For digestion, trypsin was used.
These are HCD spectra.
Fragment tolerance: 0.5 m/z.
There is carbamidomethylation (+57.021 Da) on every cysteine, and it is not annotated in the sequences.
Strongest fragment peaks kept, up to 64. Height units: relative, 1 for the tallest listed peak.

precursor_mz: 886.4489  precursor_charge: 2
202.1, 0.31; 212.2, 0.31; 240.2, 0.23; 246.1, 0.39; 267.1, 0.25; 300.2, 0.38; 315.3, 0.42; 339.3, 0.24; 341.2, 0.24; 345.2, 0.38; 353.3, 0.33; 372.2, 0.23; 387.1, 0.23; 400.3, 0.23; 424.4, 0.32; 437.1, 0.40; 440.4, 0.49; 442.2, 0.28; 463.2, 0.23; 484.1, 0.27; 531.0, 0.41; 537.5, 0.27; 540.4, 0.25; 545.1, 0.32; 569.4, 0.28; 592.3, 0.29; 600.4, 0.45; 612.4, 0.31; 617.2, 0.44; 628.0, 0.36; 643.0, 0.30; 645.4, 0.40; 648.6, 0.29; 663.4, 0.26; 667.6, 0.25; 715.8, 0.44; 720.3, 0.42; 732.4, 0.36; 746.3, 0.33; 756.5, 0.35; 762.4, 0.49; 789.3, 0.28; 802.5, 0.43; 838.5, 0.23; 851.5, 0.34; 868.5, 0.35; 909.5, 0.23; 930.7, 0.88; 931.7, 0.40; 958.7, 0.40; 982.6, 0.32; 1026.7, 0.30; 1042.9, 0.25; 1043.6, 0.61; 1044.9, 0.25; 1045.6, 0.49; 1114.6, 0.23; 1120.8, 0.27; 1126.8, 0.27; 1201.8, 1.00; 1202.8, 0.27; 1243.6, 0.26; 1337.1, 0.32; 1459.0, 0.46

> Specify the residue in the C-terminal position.
Arginine, symbol R.

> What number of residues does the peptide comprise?
The peptide has 18 residues.

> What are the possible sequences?
ELAGAESALQSAQAQAAR [99%]

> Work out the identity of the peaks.
m/z 246.1: y2
m/z 353.3: b4-H2O
m/z 424.4: b5-H2O
m/z 442.2: b5
m/z 802.5: y8
m/z 930.7: y9
m/z 931.7: y9 iso1
m/z 1043.6: y10
m/z 1114.6: y11
m/z 1201.8: y12
m/z 1202.8: y12 iso1
m/z 1459.0: y15

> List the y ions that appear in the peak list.
y2, y8, y9, y10, y11, y12 and y15.

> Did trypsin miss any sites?
No missed sites.